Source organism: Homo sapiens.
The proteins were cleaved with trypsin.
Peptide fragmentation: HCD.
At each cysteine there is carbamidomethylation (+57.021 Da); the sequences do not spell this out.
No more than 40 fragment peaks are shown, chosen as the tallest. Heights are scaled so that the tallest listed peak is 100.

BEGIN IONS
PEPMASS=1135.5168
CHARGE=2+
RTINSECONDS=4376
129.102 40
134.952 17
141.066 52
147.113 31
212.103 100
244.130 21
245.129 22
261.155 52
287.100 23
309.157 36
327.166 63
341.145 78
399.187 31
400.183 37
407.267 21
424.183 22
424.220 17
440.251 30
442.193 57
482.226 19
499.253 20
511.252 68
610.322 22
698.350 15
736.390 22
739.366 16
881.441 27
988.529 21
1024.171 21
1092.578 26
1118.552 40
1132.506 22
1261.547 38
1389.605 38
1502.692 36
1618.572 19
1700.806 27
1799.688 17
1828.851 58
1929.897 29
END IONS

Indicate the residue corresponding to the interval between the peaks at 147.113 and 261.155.
Measured gap 114.042 versus residue mass 114.043: a match to asparagine (N).

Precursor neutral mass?
That works out to 2269.019 Da: (m/z − 1.00728) × 2.

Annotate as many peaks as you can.
147.113: y1, 261.155: y2, 424.220: y3, 511.252: y4, 610.322: y5, 739.366: y6, 1132.506: y9, 1261.547: y10, 1389.605: y11, 1502.692: y12, 1828.851: y15, 1929.897: y16, 141.066: b1, 212.103: b2, 341.145: b3, 442.193: b4, 881.441: b8, 129.102: y1-H2O, 244.130: y2-NH3, 424.183: b4-H2O, 309.157: int(PTQ-H2O), 327.166: int(PTQ), 399.187: int(AETP), 440.251: int(PTQI), 499.253: int(QIQE)

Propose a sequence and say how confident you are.
[Carbamyl]-PAETPTQIQEMFDEVSYNK (secure, 99%)

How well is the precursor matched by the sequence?
The error is -0.8 ppm, given a calculated m/z of 1135.5177.